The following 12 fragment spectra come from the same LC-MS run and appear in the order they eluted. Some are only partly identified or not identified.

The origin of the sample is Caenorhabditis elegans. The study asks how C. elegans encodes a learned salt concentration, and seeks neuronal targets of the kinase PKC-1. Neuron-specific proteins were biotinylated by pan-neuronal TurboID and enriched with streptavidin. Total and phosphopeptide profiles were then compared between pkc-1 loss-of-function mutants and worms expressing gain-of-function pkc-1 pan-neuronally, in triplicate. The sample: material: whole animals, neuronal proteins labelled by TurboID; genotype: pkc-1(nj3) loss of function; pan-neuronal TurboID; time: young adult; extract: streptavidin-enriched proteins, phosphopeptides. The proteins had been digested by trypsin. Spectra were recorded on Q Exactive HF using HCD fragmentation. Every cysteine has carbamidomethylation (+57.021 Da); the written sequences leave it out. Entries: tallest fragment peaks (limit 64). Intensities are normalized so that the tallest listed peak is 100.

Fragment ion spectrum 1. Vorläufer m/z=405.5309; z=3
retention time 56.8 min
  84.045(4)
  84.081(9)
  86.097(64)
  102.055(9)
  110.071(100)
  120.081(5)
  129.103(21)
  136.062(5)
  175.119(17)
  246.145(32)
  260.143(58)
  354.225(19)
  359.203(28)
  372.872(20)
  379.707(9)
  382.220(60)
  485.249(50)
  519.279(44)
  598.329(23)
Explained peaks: 175.119 (y1 +R), 359.203 (y3 +PS), 382.220 (b4), 519.279 (b5 +H), 260.143 (b5(2+)), 485.249 (y5-H3PO4), 598.329 (y6-H3PO4), 379.707 (b8-H3PO4(2+)), 354.225 (a4), 372.872 (prec-H3PO4(3+)), 86.097 (imm(L/I)), 110.071 (imm(H))
Putative IDs: {"RGPAHIGS[Phospho]PSR": "99%"}

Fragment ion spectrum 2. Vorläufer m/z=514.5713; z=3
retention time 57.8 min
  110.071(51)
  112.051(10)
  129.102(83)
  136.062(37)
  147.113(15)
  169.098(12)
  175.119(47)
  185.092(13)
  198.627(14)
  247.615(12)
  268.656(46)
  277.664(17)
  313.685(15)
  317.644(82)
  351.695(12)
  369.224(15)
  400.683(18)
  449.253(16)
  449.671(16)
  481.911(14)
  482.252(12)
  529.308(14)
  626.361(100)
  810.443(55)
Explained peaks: 175.119 (y1 +R), 529.308 (y5), 626.361 (y6 +P), 313.685 (y6(2+)), 810.443 (y8 +PS), 247.615 (b3(2+) +RRT[Phospho]), 198.627 (b3-H3PO4(2+)), 317.644 (b5-H3PO4(2+)), 449.671 (b7-H2O(2+)), 481.911 (prec-H3PO4(3+)), 169.098 (int(AP)), 185.092 (int(PS))
Putative IDs: {"RRT[Phospho]AS[Phospho]PSPSAPVR": "80%", "RRT[Phospho]ASPS[Phospho]PSAPVR": "5%"}

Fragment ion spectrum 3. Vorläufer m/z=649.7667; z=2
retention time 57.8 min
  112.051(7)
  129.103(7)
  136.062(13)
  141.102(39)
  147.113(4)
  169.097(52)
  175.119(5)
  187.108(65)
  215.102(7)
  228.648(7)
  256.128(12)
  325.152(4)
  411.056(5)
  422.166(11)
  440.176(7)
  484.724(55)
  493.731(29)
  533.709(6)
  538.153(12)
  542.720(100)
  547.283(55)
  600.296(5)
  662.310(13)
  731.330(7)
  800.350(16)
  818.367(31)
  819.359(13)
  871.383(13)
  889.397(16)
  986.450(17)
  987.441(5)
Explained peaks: 175.119 (y1 +R), 547.283 (y5), 662.310 (y6 +D), 542.720 (y10(2+)), 215.102 (b2 +DV), 731.330 (y7-H3PO4), 818.367 (y8-H3PO4), 889.397 (y9-H3PO4), 986.450 (y10-H3PO4), 493.731 (y10-H3PO4(2+)), 533.709 (y10-H2O(2+)), 187.108 (a2), 141.102 (int(PA-CO)), 169.097 (int(PA)), 256.128 (int(PAS)), 538.153 (int(PASS[Phospho]D))
Putative IDs: {"DVPASS[Phospho]DPTSSR": "75%", "DVPAS[Phospho]SDPTSSR": "20%"}

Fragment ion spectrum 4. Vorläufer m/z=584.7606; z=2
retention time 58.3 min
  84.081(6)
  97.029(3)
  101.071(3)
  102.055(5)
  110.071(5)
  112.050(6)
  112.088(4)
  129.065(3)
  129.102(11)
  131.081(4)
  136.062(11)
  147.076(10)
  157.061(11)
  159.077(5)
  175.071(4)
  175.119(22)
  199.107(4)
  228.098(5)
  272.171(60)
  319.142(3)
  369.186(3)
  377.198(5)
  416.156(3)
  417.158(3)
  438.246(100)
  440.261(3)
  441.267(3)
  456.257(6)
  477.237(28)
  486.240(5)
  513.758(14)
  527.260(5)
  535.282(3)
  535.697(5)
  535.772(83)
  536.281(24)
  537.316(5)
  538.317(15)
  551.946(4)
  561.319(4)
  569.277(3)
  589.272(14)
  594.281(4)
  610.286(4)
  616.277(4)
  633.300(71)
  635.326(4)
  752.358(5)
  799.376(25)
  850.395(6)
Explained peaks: 175.119 (y1 +R), 272.171 (y2 +P), 199.107 (b2 +TP), 633.300 (b5 +YRD), 438.246 (y4-H3PO4), 616.277 (b5-NH3), 799.376 (b7-H3PO4), 535.772 (prec-H3PO4(2+)), 369.186 (int(RDP)), 112.088 (imm(R-NH3))
Putative IDs: {"TPYRDPS[Phospho]PR": "99%"}

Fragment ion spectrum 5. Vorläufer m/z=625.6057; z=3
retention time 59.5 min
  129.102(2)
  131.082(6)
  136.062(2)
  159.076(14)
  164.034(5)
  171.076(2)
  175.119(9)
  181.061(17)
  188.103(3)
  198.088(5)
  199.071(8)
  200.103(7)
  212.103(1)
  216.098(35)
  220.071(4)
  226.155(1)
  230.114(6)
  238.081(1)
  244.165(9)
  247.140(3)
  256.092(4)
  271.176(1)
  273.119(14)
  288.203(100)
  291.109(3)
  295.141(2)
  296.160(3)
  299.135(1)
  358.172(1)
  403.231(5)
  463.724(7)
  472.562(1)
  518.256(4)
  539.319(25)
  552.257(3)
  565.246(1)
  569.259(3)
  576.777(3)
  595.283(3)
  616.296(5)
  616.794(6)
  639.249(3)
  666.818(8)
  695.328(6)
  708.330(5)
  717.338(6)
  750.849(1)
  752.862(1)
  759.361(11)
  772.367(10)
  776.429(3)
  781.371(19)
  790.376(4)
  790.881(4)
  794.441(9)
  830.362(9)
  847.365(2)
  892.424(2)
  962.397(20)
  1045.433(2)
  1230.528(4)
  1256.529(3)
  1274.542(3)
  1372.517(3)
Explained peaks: 175.119 (y1 +R), 288.203 (y2 +I), 403.231 (y3 +D), 518.256 (y4 +D), 463.724 (y7(2+) +HRD), 576.777 (y9(2+) +PE), 830.362 (y14(2+)), 216.098 (b2 +SQ), 273.119 (b3 +G), 271.176 (y2-NH3), 772.367 (y6-NH3), 616.296 (y10-H2O(2+)), 616.794 (y10-NH3(2+)), 666.818 (y11-H3PO4(2+)), 717.338 (y12-H3PO4(2+)), 752.862 (y13-H3PO4(2+)), 781.371 (y14-H3PO4(2+)), 198.088 (b2-H2O), 199.071 (b2-NH3), 256.092 (b3-NH3), 188.103 (a2), 212.103 (int(GAT-H2O)), 230.114 (int(GAT)), 358.172 (int(QGAT))
Putative IDs: {"SQGATT[Phospho]PPEHRDDDIR": "98%"}

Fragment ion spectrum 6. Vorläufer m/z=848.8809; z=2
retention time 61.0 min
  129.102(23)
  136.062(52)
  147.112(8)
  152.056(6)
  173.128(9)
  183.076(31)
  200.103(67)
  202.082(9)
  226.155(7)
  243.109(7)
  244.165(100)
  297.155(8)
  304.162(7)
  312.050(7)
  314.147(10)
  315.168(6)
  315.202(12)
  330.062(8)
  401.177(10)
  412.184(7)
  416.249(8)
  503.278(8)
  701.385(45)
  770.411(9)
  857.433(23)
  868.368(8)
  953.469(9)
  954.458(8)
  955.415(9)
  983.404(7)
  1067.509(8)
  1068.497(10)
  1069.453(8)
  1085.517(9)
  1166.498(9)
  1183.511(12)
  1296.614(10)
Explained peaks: 147.112 (y1 +K), 244.165 (y2 +P), 315.202 (y3 +A), 416.249 (y4 +T), 503.278 (y5 +S), 701.385 (y7 +PT), 868.368 (y8 +S[Phospho]), 955.415 (y9 +S), 1069.453 (y10 +N), 1183.511 (y11 +N), 200.103 (b2 +AQ), 314.147 (b3 +N), 401.177 (b4 +S), 129.102 (y1-H2O), 226.155 (y2-H2O), 770.411 (y8-H3PO4), 857.433 (y9-H3PO4), 1085.517 (y11-H3PO4), 183.076 (b2-NH3), 202.082 (int(NS)), 243.109 (int(QN)), 297.155 (int(NSL-H2O)), 315.168 (int(NSL))
Putative IDs: {"AQNSLNNSS[Phospho]PTSTAPK": "95%"}

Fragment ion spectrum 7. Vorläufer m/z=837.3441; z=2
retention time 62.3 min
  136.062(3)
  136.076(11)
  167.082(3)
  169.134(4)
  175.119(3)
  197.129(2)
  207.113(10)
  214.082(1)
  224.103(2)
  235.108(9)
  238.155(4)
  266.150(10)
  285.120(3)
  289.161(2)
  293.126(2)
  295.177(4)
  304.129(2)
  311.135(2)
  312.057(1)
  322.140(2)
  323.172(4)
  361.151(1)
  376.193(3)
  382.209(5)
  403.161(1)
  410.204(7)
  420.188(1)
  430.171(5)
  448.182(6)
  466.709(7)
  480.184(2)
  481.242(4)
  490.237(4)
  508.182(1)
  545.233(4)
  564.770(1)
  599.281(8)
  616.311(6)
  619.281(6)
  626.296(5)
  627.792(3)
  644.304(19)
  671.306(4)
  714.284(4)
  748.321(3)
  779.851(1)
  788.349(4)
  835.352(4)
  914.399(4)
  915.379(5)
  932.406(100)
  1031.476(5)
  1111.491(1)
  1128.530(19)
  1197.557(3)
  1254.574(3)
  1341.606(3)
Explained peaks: 175.119 (y1 +R), 289.161 (y2 +N), 376.193 (y3 +S), 490.237 (y4 +N), 619.281 (y5 +E), 748.321 (y6 +E), 835.352 (y7 +S), 932.406 (y8 +P), 466.709 (y8(2+)), 1031.476 (y9 +V), 1128.530 (y10 +P), 564.770 (y10(2+)), 235.108 (b2 +YA), 322.140 (b3 +S), 914.399 (y8-H2O), 915.379 (y8-NH3), 1111.491 (y10-NH3), 1197.557 (y11-H3PO4), 599.281 (y11-H3PO4(2+)), 1254.574 (y12-H3PO4), 627.792 (y12-H3PO4(2+)), 1341.606 (y13-H3PO4), 671.306 (y13-H3PO4(2+)), 304.129 (b3-H2O), 361.151 (b4-H2O), 448.182 (b5-H3PO4), 545.233 (b6-H3PO4), 644.304 (b7-H3PO4), 207.113 (a2), 788.349 (prec-H3PO4(2+)), 169.134 (int(PV-CO)), 197.129 (int(PV)), 312.057 (int(SGS[Phospho])), 136.076 (imm(Y))
Putative IDs: {"YASGS[Phospho]PVPSEENSNR": "99%"}

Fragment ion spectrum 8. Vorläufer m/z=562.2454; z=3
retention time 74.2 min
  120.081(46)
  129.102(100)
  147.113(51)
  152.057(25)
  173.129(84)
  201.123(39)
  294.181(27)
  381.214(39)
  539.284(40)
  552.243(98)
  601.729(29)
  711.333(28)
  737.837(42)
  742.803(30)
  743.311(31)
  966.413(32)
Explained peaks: 147.113 (y1 +K), 294.181 (y2 +F), 381.214 (y3 +S), 539.284 (y5 +AS), 711.333 (y7 +GD), 742.803 (y14(2+)), 201.123 (b2 +IS), 129.102 (y1-H2O), 966.413 (y10-H3PO4), 552.243 (y11-H3PO4(2+)), 173.129 (a2), 120.081 (imm(F)), 743.311 (y14(2+) 13C)
Putative IDs: {"ISSPVHS[Phospho]DAGDASSFK": "98%"}

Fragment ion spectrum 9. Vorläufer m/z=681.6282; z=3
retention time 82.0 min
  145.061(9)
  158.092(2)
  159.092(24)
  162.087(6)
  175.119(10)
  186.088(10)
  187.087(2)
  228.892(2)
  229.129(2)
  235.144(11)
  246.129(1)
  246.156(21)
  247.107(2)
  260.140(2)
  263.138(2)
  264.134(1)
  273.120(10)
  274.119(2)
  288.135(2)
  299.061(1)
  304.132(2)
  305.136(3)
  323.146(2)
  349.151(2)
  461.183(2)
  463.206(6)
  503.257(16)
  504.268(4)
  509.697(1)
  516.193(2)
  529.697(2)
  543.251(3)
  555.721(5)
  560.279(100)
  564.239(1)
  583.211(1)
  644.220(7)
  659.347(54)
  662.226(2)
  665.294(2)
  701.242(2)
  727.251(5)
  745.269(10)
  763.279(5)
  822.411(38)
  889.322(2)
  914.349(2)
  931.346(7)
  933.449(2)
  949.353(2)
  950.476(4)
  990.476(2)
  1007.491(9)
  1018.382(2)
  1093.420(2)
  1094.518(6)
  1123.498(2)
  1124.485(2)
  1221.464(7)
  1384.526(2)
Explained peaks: 175.119 (y1 +R), 246.156 (y2 +A), 503.257 (y5 +GAE), 560.279 (y6 +G), 659.347 (y7 +V), 822.411 (y8 +Y), 950.476 (y9 +Q), 1007.491 (y10 +G), 1094.518 (y11 +S), 186.088 (b2 +NA), 323.146 (b3 +H), 662.226 (b6 +S[Phospho]AT), 763.279 (b7 +T), 949.353 (b8 +W), 1093.420 (b10 +SG), 1221.464 (b11 +Q), 1384.526 (b12 +Y), 229.129 (y2-NH3), 543.251 (y6-NH3), 933.449 (y9-NH3), 990.476 (y10-NH3), 305.136 (b3-H2O), 463.206 (b5-H3PO4), 644.220 (b6-H2O), 665.294 (b7-H3PO4), 745.269 (b7-H2O), 931.346 (b8-H2O), 1018.382 (b9-H2O), 509.697 (b9-H2O(2+)), 1123.498 (b11-H3PO4), 158.092 (a2), 145.061 (int(SG)), 235.144 (int(YV-CO)), 260.140 (int(TW-CO)), 263.138 (int(YV)), 273.120 (int(SGQ)), 274.119 (int(WS)), 288.135 (int(TW)), 349.151 (int(GQY)), 159.092 (imm(W))
Putative IDs: {"NAHS[Phospho]ATTWSGQYVGGAEAR": "98%"}

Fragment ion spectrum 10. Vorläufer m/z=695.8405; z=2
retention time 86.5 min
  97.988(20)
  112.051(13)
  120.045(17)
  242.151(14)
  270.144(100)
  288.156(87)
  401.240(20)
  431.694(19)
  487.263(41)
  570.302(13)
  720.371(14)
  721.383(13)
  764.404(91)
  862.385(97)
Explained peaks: 487.263 (y4), 862.385 (y7 +PPT[Phospho]), 431.694 (y7(2+)), 288.156 (b3 +SSL), 401.240 (b4 +L), 570.302 (y5-H3PO4), 764.404 (y7-H3PO4), 270.144 (b3-H2O), 242.151 (int(LQ))
Putative IDs: {"SSLLQPPT[Phospho]PSQR": "90%"}

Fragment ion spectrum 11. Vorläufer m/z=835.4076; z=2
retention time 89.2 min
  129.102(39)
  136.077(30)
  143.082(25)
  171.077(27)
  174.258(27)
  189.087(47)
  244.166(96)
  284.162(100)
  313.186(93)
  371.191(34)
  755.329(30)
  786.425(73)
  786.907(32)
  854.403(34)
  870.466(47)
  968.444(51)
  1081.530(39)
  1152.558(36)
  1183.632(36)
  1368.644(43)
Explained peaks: 244.166 (y2 +PK), 755.329 (y6), 854.403 (y7 +V), 968.444 (y8 +N), 1081.530 (y9 +L), 1152.558 (y10 +A), 1368.644 (y12 +SE), 189.087 (b2 +ST), 129.102 (y1-H2O), 313.186 (y3-H3PO4), 870.466 (y8-H3PO4), 1183.632 (y11-H3PO4), 171.077 (b2-H2O), 284.162 (b3-H2O), 371.191 (b4-H2O), 786.425 (prec-H3PO4(2+))
Putative IDs: {"STLSEALNVDTKS[Phospho]PK": "98%"}

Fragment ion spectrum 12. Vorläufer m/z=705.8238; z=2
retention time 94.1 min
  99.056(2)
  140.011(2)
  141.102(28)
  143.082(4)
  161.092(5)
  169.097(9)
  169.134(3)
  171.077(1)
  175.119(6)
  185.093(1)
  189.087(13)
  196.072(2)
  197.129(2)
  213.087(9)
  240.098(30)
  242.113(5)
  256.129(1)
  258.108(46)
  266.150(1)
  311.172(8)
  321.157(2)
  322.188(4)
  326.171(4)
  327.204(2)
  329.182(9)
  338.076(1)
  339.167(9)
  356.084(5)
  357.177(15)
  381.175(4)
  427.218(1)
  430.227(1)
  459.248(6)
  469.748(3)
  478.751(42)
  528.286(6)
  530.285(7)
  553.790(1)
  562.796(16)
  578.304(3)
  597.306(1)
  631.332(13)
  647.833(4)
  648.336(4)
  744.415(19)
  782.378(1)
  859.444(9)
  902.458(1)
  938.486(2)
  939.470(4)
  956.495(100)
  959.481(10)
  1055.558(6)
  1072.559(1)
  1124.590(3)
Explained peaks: 175.119 (y1 +R), 322.188 (y2 +F), 459.248 (y3 +H), 530.285 (y4 +A), 631.332 (y5 +T), 744.415 (y6 +L), 859.444 (y7 +D), 430.227 (y7(2+)), 956.495 (y8 +P), 478.751 (y8(2+)), 1055.558 (y9 +V), 528.286 (y9(2+)), 189.087 (b2 +TS), 356.084 (b3 +S[Phospho]), 938.486 (y8-H2O), 939.470 (y8-NH3), 469.748 (y8-H2O(2+)), 1124.590 (y10-H3PO4), 562.796 (y10-H3PO4(2+)), 171.077 (b2-H2O), 258.108 (b3-H3PO4), 338.076 (b3-H2O), 357.177 (b4-H3PO4), 161.092 (a2), 169.134 (int(VP-CO)), 185.093 (int(PD-CO)), 197.129 (int(VP)), 213.087 (int(PD)), 326.171 (int(PDL)), 427.218 (int(PDLT))
Putative IDs: {"TSS[Phospho]VPDLTAHFR": "99%"}